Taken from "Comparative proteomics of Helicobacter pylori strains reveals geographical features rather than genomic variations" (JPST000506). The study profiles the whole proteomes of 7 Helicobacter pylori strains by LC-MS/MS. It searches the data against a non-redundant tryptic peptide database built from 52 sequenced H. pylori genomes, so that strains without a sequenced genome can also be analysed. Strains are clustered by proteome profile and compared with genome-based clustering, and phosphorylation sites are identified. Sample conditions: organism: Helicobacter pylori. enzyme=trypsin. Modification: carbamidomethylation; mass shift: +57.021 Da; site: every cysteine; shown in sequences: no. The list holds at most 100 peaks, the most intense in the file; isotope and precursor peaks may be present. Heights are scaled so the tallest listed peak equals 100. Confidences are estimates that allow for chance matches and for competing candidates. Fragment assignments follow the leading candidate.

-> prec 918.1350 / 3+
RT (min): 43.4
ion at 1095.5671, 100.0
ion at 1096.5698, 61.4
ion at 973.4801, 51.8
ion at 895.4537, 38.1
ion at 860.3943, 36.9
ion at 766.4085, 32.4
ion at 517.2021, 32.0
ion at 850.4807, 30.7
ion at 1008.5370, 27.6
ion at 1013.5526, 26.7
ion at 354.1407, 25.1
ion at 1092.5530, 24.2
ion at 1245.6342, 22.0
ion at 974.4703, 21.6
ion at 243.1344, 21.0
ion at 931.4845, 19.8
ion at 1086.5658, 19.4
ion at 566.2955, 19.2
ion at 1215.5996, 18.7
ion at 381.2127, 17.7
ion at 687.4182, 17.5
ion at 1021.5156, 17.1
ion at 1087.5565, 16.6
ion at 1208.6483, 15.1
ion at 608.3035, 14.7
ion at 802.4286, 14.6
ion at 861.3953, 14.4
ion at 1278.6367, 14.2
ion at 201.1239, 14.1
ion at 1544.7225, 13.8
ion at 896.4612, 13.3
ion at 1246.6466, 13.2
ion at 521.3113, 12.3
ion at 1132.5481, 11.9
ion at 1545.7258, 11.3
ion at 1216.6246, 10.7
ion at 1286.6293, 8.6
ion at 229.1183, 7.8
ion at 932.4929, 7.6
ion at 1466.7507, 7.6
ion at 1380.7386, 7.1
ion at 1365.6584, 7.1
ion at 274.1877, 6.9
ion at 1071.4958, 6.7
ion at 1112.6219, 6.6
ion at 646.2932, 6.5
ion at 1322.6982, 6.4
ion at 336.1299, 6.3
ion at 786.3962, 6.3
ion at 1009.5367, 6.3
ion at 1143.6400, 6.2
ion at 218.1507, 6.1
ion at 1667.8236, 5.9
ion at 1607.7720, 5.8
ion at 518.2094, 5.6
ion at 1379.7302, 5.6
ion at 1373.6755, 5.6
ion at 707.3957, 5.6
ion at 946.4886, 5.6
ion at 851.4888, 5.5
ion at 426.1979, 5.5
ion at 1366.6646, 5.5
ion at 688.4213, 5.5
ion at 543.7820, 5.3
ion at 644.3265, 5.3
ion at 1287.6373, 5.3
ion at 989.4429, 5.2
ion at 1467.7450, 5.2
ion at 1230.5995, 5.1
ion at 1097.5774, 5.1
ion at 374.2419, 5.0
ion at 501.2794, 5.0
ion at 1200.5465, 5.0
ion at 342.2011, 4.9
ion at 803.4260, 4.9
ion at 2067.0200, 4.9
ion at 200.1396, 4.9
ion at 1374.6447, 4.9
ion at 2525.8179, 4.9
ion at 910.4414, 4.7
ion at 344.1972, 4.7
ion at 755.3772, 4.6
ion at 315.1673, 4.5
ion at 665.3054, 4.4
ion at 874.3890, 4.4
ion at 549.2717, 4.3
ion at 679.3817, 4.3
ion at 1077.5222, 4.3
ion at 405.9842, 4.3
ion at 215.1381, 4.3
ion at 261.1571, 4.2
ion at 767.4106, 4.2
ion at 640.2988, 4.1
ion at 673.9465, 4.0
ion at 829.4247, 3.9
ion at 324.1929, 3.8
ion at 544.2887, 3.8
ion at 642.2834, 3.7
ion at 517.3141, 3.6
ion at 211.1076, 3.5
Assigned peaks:
200.1396 → y(2)-H2O
201.1239 → y(2)-NH3
215.1381 → int(LE-CO)
218.1507 → y(2)
243.1344 → int(LE)
315.1673 → int(NIS)
336.1299 → b(3)-H2O
344.1972 → int(PFV)
354.1407 → b(3)
381.2127 → y(3)
517.2021 → b(4)
518.2094 → b(4) isotope
543.7820 → b(9) 2+
544.2887 → b(9) 2+ isotope
549.2717 → y(5)-NH3
566.2955 → y(5)
608.3035 → b(10) 2+
679.3817 → y(6)
766.4085 → y(7)
767.4106 → y(7) isotope
829.4247 → b(15) 2+
860.3943 → b(7)
861.3953 → b(7) isotope
895.4537 → y(8)
896.4612 → y(8) isotope
973.4801 → b(8)
1008.5370 → y(9)
1009.5367 → y(9) isotope
1086.5658 → b(9)
1095.5671 → y(10)
1096.5698 → y(10) isotope
1097.5774 → y(10) 2nd isotope
1208.6483 → y(11)
1215.5996 → b(10)
1286.6293 → b(11)
1287.6373 → b(11) isotope
1322.6982 → y(12)
1373.6755 → b(12)
1379.7302 → y(13)
1380.7386 → y(13) isotope
1466.7507 → y(14)
1467.7450 → y(14) isotope
1544.7225 → b(14)
1545.7258 → b(14) isotope
Peptide candidates:
  DTHYPFVLLEASGNISLESINAYAK - 0.99
Modifications: none | Error: +2.8 ppm | Backbone bonds with an ion: 18 of 24 | Observed mass: 2751.383 Da | Residues whose order the peaks leave open: D1-H3, P5-V7, N21-A22, A24-K25